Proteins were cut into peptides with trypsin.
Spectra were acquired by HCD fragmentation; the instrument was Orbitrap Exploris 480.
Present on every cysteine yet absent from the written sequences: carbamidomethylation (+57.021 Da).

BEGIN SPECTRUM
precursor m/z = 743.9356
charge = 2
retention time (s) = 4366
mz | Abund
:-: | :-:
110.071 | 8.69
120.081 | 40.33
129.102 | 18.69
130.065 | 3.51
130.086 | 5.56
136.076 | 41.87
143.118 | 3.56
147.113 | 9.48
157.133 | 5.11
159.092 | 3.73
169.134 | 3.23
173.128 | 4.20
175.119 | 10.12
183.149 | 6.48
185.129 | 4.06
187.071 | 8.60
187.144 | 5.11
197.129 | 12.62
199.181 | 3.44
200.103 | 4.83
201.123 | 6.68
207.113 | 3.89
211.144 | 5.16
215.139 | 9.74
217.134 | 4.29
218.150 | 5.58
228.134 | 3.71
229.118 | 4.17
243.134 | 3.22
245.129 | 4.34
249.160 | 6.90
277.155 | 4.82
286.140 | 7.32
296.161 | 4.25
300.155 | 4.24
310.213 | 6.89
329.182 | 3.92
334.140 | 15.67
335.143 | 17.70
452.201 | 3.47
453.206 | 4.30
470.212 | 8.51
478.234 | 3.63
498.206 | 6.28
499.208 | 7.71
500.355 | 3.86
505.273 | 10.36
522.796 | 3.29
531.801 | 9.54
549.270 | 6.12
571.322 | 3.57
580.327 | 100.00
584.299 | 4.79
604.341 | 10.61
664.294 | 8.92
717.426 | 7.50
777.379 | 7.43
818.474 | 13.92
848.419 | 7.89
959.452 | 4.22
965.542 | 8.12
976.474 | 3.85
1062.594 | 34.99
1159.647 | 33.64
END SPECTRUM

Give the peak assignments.
120.081 -> imm F, 175.119 -> y1+, 183.149 -> int(LP-CO), 187.144 -> a2+, 197.129 -> b2-H2O+, 211.144 -> int(LP), 215.139 -> b2+, 217.134 -> int(PF-CO), 228.134 -> int(VGA), 245.129 -> int(PF), 310.213 -> b3-H2O+, 329.182 -> int(VGAT), 505.273 -> y5+, 522.796 -> y10-H2O++, 531.801 -> y10++, 571.322 -> y11-H2O++, 580.327 -> y11++, 604.341 -> y6+, 717.426 -> y7+, 818.474 -> y8+, 965.542 -> y9+, 1062.594 -> y10+, 1159.647 -> y11+

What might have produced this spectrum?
{"LTLPPFTLVGATTR": "99%"}